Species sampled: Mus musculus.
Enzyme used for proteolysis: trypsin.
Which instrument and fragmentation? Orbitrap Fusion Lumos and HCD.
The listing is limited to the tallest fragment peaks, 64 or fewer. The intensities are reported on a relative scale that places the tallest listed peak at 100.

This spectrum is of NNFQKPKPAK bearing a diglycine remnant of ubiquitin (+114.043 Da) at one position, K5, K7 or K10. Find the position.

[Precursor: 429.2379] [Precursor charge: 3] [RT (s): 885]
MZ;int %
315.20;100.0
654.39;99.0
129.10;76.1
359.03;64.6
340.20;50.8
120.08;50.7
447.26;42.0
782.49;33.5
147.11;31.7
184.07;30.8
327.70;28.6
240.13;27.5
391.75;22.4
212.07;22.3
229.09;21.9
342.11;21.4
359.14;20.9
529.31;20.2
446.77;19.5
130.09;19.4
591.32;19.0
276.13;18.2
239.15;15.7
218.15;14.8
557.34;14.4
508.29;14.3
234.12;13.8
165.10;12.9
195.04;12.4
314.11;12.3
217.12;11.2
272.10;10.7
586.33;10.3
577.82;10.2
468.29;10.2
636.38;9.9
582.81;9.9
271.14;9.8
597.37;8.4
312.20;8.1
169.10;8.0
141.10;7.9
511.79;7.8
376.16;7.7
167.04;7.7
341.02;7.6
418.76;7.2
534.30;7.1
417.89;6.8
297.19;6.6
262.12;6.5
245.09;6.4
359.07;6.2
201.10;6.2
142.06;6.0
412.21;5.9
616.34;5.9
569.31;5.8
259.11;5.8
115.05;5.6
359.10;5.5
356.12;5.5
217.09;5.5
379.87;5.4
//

A fit to y5 2+ at 327.70, y4 at 557.34 and y5 at 654.39 is obtained with K7 and not with K5. The ion evidence from y1 at 147.11, y2 at 218.15 and y3 at 315.20 matches a modified K7 and not a modification on K10. Result: site K7, NNFQKPK[GG]PAK.

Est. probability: 0.99
Peaks accounted for:
mz,ion
120.08,imm. F
129.10,y1-H2O
130.09,y1-NH3
141.10,int PA-CO
147.11,y1
169.10,int PA
201.10,a2
212.07,b2-NH3
218.15,y2
229.09,b2
234.12,int NF-CO
262.12,int NF
276.13,int FQ
297.19,y3-H2O
312.20,int PK[GG]-CO
315.20,y3
327.70,y5 2+
340.20,int PK[GG]
359.14,b3-NH3
376.16,b3
391.75,y6 2+
447.26,y7-NH3 2+
468.29,int KPK[GG]
508.29,int PK[GG]PA
529.31,y8 2+
557.34,y4
577.82,y9-NH3 2+
586.33,y9 2+
654.39,y5
782.49,y6